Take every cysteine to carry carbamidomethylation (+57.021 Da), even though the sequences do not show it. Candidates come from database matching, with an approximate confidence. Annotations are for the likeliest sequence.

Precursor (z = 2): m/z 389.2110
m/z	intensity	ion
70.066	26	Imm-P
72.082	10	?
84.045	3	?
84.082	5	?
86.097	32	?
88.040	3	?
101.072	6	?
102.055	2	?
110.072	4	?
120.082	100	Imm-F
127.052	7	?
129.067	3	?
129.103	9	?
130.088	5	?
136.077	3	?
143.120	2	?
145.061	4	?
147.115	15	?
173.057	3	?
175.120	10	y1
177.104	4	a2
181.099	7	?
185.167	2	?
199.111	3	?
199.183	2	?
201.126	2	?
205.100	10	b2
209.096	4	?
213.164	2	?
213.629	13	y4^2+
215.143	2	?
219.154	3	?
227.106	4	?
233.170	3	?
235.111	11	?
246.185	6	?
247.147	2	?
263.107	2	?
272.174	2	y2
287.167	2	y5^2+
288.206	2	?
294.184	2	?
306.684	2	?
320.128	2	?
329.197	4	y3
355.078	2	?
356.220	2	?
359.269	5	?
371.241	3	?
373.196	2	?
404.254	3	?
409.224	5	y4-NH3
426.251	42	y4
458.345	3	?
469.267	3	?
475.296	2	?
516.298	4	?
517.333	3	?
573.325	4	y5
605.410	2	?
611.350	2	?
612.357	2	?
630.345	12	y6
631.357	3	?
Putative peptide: FGFPGPR, probability 0.99
Mods: none | Formula: C38H52N10O8 | Monoisotopic mass: 776.3970 Da | Precursor error: +13.5 ppm | Bond coverage: 6 of 6 | Neutral mass: 776.407 Da | Specificity: one end was not made by the enzyme

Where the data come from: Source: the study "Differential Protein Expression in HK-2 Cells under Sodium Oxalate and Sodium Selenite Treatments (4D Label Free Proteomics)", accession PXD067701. Sampled organism(s): Homo sapiens. Conditions of this sample: strain: HK-2; material: cells. The enzyme used for digestion was trypsin. Run on Q Exactive, fragmented with HCD.